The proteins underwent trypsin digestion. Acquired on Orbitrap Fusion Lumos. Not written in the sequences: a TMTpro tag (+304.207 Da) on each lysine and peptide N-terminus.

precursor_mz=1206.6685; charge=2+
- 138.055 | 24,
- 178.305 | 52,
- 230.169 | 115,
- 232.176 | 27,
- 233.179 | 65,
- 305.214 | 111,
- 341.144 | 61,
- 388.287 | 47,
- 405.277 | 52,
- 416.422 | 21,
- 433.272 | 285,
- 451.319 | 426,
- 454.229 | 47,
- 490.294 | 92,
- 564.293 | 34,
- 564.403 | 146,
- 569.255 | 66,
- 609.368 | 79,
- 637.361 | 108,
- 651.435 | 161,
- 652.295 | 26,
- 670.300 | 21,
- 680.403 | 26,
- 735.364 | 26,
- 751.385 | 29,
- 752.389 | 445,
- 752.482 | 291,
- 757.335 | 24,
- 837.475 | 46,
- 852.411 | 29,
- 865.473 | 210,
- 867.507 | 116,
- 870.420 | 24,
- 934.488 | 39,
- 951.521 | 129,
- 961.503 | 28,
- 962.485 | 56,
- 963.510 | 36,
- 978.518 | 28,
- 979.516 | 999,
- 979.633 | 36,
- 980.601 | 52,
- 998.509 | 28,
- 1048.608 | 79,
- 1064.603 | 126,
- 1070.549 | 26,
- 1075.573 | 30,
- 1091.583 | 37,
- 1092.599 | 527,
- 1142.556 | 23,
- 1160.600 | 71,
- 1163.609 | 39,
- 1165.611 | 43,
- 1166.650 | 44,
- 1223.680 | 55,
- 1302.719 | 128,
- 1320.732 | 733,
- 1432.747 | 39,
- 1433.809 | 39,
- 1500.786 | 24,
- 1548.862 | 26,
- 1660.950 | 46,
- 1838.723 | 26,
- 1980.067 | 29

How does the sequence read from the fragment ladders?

Since the precursor at m/z 1206.6685 has charge 2+, its neutral mass is 2411.322 Da.

y series, C-terminal residue first, counted from water plus a proton (19.018):
y1 451.319: +432.301 = K(+304.21)
y2 564.403: +113.084 = L/I
y3 651.435: +87.032 = S
y4 752.482: +101.047 = T
y5 867.507: +115.025 = D
y6 980.601: +113.094 = L/I
y8 1166.650: +186.049 = a gap that could be A + D, or E + G
y9 1223.680: +57.030 = G
y10 1320.732: +97.052 = P
y11 1433.809: +113.077 = L/I
y13 1660.950: +227.141 = a gap that could be A + R, or L/I + N, or Q + V
y? 1980.067: +319.117 = a gap, not read here
Whole peptide (MH+) minus the last y ion: 432.26 = Q with the terminal +304.21

b-ion series, N-terminus onward, starting at 1.007 (a proton):
b1 433.272: +432.265 = Q with the terminal +304.21
b2 490.294: +57.022 = G
b3 637.361: +147.067 = F
b4 752.389: +115.028 = D
b5 865.473: +113.084 = L/I
b6 979.516: +114.043 = N
b7 1092.599: +113.083 = L/I
b? 1432.747: +340.148 = a gap, not read here

These steps get as far as QGFDLNLPG(186.049 Da)LDTSLK, leaving the gaps open. Mass does not tell L from I, so L stands for either.

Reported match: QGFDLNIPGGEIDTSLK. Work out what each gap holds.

186.049 = GE (calculated 186.064)
The peptide's calculated mass is 2411.319 Da.

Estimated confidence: 0.99
Ions assigned:
- cleaved tag, 305.214
- internal PGGE, 341.144
- a1+, 405.277
- b1+, 433.272
- y1+, 451.319
- internal PGGEI, 454.229
- b2+, 490.294
- y2+, 564.403
- internal PGGEID, 569.255
- a3+, 609.368
- b3+, 637.361
- y3+, 651.435
- b4-NH3+, 735.364
- b4+, 752.389
- y4+, 752.482
- a5+, 837.475
- b5+, 865.473
- y5+, 867.507
- a6+, 951.521
- b6-H2O+, 961.503
- b6-NH3+, 962.485
- b6+, 979.516
- y6+, 980.601
- a7+, 1064.603
- b7-NH3+, 1075.573
- b7+, 1092.599
- y8+, 1166.650
- y9+, 1223.680
- y10-H2O+, 1302.719
- y10+, 1320.732
- b11+, 1432.747
- y11+, 1433.809
- y13+, 1660.950
- y16+, 1980.067